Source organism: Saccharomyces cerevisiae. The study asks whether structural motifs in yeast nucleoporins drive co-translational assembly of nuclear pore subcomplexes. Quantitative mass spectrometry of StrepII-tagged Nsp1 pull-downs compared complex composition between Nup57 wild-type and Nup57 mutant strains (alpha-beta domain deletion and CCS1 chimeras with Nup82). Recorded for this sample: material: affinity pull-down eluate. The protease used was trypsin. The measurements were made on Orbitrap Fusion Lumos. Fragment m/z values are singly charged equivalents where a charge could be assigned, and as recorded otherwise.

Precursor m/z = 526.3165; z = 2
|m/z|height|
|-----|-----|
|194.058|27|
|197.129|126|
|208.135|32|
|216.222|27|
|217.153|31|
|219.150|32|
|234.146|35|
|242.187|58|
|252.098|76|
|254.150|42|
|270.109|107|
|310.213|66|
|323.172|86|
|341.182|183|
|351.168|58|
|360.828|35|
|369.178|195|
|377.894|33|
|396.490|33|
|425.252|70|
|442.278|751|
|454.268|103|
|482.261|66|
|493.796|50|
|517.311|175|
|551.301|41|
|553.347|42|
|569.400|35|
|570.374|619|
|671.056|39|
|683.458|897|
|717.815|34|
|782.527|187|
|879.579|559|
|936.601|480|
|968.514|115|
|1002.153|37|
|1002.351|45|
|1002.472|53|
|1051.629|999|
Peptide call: N[Deamidated]GPVLKPGLR
Est. probability: 98%
Modified residues: deamidation on N1 | Calculated mass: 1050.6186 Da | Precursor error: -0.1 ppm | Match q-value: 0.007 | Source protein: Urea amidolyase (DUR1,2, P32528) | Organism: Saccharomyces cerevisiae | Neutral mass: 1050.618 Da
Annotation: y4 (442.28) | y5 (570.37) | y6 (683.46) | y7 (782.53) | y8 (879.58) | y9 (936.60) | b3 (270.11) | b4 (369.18) | b5 (482.26) | y4-NH3 (425.25) | y5-NH3 (553.35) | b3-H2O (252.10) | b4-H2O (351.17) | a4 (341.18) | a5 (454.27) | precursor-H2O^2+ (517.31) | precursor (1051.63) | int. PV (197.13) | int. LK (242.19) | int. GPV (254.15) | int. PVL (310.21)